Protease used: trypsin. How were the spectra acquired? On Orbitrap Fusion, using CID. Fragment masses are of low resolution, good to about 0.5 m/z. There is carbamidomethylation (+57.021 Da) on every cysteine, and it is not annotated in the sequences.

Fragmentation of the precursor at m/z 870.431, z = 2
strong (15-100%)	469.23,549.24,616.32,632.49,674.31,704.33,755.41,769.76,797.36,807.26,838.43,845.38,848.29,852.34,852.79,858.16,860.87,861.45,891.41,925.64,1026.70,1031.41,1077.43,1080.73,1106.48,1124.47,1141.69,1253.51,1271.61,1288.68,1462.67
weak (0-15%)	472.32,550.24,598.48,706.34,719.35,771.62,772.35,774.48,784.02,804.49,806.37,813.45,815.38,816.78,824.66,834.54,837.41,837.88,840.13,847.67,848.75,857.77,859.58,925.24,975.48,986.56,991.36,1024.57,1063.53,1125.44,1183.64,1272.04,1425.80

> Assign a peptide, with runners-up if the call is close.
YNSSFDTPIVFPPQK
ID confidence: 0.99
Not ruled out: none close

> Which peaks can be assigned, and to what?
469.23: y4, 616.32: y5, 925.64: y8, 1026.70: y9, 1141.69: y10, 1288.68: y11, 1462.67: y13, 815.38: b7, 1124.47: b10, 1271.61: b11, 797.36: b7-H2O, 1106.48: b10-H2O, 1253.51: b11-H2O, 861.45: prec-H2O++, 1125.44: b10 M+1

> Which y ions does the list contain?
y4, y5, y8, y9, y10, y11 and y13.

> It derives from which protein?
phosphoglycerate mutase (2,3-diphosphoglycerate-independent) (AB1Y20_001712, A0AB34KCV0), residues 294 to 308.